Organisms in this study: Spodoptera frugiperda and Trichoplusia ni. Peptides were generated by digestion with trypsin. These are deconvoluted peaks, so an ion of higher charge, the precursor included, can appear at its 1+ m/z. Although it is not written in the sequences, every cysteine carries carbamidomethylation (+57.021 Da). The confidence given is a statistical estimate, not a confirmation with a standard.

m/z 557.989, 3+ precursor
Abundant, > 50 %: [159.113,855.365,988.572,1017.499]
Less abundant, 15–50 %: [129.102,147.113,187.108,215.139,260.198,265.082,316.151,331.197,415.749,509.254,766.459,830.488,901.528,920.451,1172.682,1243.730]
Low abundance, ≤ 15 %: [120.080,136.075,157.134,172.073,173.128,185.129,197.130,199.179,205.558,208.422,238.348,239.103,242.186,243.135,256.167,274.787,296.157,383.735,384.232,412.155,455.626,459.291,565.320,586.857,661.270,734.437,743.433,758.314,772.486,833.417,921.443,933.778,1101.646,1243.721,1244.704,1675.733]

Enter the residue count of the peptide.
Length: 16 residues.

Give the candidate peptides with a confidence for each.
SVEIAALSESILKPSK 99%

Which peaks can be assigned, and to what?
- y1, 147.113
- y3, 331.197
- y4, 459.291
- y7, 772.486
- y8, 901.528
- y9, 988.572
- y10, 1101.646
- y11, 1172.682
- y11++, 586.857
- y12, 1243.721
- y14++, 743.433
- b2, 187.108
- b3, 316.151
- y1-H2O, 129.102
- y14-H2O++, 734.437
- a2, 159.113
- internal IA-CO, 157.134
- internal IA, 185.129
- internal EI-CO, 215.139
- internal LK, 242.186
- internal EI, 243.135
- internal IAA, 256.167

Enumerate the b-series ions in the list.
b2 and b3.